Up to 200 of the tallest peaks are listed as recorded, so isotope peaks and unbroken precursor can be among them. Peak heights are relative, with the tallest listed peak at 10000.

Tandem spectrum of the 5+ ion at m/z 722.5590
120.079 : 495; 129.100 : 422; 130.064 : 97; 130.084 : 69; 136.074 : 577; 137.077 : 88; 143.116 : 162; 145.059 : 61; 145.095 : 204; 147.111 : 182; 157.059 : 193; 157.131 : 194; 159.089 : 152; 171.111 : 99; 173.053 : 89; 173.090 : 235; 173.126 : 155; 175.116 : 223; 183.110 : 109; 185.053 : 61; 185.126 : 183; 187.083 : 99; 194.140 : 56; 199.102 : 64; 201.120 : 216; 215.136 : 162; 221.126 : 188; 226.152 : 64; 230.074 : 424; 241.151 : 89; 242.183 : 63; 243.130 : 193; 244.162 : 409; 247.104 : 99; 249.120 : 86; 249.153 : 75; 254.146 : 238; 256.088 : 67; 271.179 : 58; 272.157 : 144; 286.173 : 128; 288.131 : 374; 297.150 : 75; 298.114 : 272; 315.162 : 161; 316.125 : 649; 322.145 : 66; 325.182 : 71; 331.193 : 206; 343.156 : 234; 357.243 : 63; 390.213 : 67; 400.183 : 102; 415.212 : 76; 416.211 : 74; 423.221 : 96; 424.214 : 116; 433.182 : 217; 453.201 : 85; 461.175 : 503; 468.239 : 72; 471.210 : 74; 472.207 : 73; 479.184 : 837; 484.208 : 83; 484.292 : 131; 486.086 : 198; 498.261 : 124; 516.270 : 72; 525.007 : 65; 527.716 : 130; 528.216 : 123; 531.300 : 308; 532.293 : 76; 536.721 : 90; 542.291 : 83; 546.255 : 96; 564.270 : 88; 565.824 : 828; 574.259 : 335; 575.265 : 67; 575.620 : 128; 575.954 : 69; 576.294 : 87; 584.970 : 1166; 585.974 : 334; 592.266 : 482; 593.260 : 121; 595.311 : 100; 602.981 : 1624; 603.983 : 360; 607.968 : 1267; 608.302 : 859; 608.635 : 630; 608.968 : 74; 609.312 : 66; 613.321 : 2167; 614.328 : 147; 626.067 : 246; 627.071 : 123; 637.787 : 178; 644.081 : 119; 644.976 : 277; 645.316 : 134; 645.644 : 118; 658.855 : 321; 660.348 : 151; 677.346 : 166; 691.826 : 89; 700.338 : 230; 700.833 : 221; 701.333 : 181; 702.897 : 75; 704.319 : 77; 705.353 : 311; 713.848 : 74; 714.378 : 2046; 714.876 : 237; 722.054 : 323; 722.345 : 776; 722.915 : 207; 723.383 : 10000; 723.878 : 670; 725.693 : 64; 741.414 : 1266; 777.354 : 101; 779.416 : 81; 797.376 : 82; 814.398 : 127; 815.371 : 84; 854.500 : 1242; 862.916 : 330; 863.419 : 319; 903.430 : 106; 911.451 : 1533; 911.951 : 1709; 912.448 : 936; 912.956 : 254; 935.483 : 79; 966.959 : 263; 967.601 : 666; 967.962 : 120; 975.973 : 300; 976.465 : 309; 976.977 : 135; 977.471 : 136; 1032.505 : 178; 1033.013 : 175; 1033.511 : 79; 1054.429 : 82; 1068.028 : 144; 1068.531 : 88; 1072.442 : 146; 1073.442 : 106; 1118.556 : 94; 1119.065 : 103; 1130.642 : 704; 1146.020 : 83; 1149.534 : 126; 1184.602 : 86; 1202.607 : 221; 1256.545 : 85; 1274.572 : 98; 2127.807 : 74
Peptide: DGGLGADGTATSSLAVTAIEPPLDHLAGSHHEPMKR
Probability: 90%
Runners-up: none found
Modifications: none | Error: -2.8 ppm | Organism: Arabidopsis thaliana | Residues the ladder does not order: D1-G2, G5-A6, D7-A15, L23-D24, H25-L26, A27-H31, P33-K35
Identified fragments:
  145.06 a2
  173.05 b2
  175.12 y1
  230.07 b3
  315.16 a4
  343.16 b4
  453.20 b6-H2O
  471.21 b6
  531.30 y4
  575.62 y15(3+)
  575.95 y15(3+) M+1
  607.97 y16(3+)
  608.30 y16(3+) M+1
  608.64 y16(3+) M+2
  608.97 y16(3+) M+3
  660.35 y5
  691.83 y12-NH3(2+)
  700.34 y12(2+)
  814.40 y14(2+)
  911.45 y16(2+)
  911.95 y16(2+) M+1
  912.45 y16(2+) M+2
  912.96 y16(2+) M+3
  966.96 y17-H2O(2+)
  975.97 y17(2+)
  1032.51 y18(2+)
  1033.01 y18(2+) M+1
  1033.51 y18(2+) M+2
  1068.03 y19(2+)
  1068.53 y19(2+) M+1
  1072.44 b13-H2O
  1073.44 b13-H2O M+1
  1118.56 y20(2+)
  1119.07 y20(2+) M+1
  1149.53 y10
  1274.57 b15

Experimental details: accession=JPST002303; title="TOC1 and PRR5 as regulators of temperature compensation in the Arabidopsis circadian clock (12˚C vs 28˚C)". organism=Arabidopsis thaliana. Proteins were cut into peptides with trypsin. Instrument: Orbitrap Exploris 480 (fragmentation by HCD).